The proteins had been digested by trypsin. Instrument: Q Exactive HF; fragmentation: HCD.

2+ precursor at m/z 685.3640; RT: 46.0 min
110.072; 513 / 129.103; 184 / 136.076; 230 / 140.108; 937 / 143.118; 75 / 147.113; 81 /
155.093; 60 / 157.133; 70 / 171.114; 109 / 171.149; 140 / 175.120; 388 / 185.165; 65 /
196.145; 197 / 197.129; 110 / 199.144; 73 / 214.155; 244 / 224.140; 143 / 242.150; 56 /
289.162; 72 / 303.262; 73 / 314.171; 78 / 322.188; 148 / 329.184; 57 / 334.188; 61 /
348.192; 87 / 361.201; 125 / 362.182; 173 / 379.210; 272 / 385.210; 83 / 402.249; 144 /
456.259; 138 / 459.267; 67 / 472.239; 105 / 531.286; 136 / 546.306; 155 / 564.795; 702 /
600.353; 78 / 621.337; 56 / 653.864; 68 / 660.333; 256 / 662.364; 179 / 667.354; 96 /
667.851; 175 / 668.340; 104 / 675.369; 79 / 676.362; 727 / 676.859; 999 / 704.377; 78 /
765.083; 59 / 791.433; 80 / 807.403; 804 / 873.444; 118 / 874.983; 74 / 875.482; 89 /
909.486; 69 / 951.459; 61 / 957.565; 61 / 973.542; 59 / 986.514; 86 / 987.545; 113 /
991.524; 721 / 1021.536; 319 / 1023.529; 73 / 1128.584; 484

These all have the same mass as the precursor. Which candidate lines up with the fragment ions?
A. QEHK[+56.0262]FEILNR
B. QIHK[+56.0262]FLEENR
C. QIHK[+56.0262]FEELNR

Choose C, QIHK[+56.0262]FEELNR. Number of matched b and y ions: 5 for A, 10 for B and 12 for C.

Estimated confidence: 90%
Assignments: 110.07 = immonium H, 175.12 = y1, 214.16 = a2, 224.14 = b2-H2O, 242.15 = b2, 289.16 = y2, 322.19 = internal-HK[+56.0262], 361.20 = b3-H2O, 362.18 = b3-NH3, 379.21 = b3, 402.25 = y3, 531.29 = y4, 546.31 = b4-NH3, 564.80 = y8 2+, 621.34 = y9 2+, 660.33 = y5, 676.36 = parent-H2O 2+, 676.86 = parent-NH3 2+, 807.40 = y6, 951.46 = b7-NH3, 991.52 = y7, 1128.58 = y8